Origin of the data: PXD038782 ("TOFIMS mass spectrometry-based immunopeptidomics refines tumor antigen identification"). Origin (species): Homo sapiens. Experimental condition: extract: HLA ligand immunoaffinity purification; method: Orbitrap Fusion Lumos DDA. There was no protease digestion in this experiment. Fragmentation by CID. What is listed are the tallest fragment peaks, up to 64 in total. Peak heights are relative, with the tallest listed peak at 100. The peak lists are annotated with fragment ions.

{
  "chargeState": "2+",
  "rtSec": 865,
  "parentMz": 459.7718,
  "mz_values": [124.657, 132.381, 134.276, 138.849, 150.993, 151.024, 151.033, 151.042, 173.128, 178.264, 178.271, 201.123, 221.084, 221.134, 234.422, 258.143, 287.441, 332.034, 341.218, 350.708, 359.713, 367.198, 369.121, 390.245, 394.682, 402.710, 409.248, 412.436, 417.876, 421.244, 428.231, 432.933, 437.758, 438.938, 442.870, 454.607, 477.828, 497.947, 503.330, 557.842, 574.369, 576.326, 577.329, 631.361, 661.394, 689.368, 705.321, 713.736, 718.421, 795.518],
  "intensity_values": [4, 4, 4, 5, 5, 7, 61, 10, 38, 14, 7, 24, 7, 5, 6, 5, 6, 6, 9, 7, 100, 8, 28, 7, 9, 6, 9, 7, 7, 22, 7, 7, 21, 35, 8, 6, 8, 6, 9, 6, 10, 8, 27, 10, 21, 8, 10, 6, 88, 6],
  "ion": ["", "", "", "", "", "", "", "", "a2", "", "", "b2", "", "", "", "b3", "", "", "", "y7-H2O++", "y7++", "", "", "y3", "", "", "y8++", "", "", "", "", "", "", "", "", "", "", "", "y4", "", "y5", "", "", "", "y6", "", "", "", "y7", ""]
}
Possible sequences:
  TVGSAISRK - secure, 99%
Chemical formula: C38H71N13O13; Calculated mass: 917.5294 Da; Precursor mass error: -0.4 ppm; Bonds covered: 6 of 8; Protein match: Tumor protein D54 (TPD52L2, O43399); Protein positions: 146-154; Observed mass: 917.529 Da